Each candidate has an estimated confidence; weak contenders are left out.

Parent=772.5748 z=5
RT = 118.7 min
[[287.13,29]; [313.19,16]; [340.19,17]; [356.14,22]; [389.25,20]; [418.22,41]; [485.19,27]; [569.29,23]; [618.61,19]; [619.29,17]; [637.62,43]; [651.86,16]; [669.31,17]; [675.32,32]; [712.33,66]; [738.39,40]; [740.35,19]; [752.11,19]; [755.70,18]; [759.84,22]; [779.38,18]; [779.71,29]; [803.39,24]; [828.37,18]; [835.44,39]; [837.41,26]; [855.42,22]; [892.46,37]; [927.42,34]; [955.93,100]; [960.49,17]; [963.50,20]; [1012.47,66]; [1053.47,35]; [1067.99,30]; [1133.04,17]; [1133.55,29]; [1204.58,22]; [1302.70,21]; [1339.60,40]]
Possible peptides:
* GTGAPELGTAPEEELAALQLGPTHHEC[Carbamidomethyl]EAGPPHDTLR 90%
Modifications: carbamidomethylation on C27
Calculated monoisotopic mass: 3857.8279 Da
Backbone bonds with an ion: 15 of 36
Observed mass: 3857.838 Da
Identified fragments:
[[287.13,29] = b4; [313.19,16] = ALQ internal; [340.19,17] = PEL internal; [356.14,22] = PEE internal; [389.25,20] = y3; [418.22,41] = y7++; [485.19,27] = PEEE internal; [569.29,23] = PELGTA internal; [618.61,19] = y16+++; [619.29,17] = n/a; [637.62,43] = y17+++; [651.86,16] = n/a; [669.31,17] = PEEELA internal; [675.32,32] = y18+++; [712.33,66] = n/a; [738.39,40] = y6; [740.35,19] = n/a; [752.11,19] = n/a; [755.70,18] = y20+++; [759.84,22] = y13++; [779.38,18] = y21+++; [779.71,29] = y21+++ isotope; [803.39,24] = n/a; [828.37,18] = y14++; [835.44,39] = y7; [837.41,26] = b10-H2O; [855.42,22] = b10; [892.46,37] = y8; [927.42,34] = y16++; [955.93,100] = y17++; [960.49,17] = n/a; [963.50,20] = y9; [1012.47,66] = y18++; [1053.47,35] = n/a; [1067.99,30] = y19-NH3++; [1133.04,17] = y20++; [1133.55,29] = y20++ isotope; [1204.58,22] = n/a; [1302.70,21] = n/a; [1339.60,40] = b14]

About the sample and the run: The specimen is from Mus musculus. The sample: genotype: wild type. Enzymatic digestion was performed using trypsin. Note that the data were acquired on Q Exactive Plus with HCD fragmentation.